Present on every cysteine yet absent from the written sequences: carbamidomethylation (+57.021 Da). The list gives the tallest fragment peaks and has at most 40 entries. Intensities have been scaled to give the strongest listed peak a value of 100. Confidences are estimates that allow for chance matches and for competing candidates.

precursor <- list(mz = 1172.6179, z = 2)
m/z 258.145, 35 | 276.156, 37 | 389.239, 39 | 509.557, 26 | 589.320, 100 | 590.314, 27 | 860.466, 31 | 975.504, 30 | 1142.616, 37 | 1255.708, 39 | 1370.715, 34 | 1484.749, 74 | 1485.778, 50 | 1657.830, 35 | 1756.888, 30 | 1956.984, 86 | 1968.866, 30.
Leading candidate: VLETLRDTNVLDDATVAELEK, probability 0.90
Modified residues: none; Molecular formula: C100H170N26O38; Monoisotopic mass: 2343.2169 Da; Precursor mass error: +1.8 ppm; Explained intensity: 47%; Cleavages seen: 5 of 20; Protein match: F0F1 ATP synthase subunit alpha (atpA, A0ACD4B1R8); Residues the ladder does not order: V1-D12, A14-V16, A17-E18, E20-K21
Fragment ions: y5 589.32; b13 1484.75; y3 389.24; y2 276.16; y2-H2O 258.15; y8 860.47; y9 975.50

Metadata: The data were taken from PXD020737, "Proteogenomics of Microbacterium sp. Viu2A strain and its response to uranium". Organism of origin: Microbacterium sp. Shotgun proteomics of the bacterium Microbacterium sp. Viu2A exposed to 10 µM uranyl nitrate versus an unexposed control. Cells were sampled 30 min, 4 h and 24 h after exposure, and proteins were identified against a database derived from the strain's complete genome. Recorded for this sample: strain: Viu2A. For digestion, trypsin was used. The instrument used was Q Exactive HF.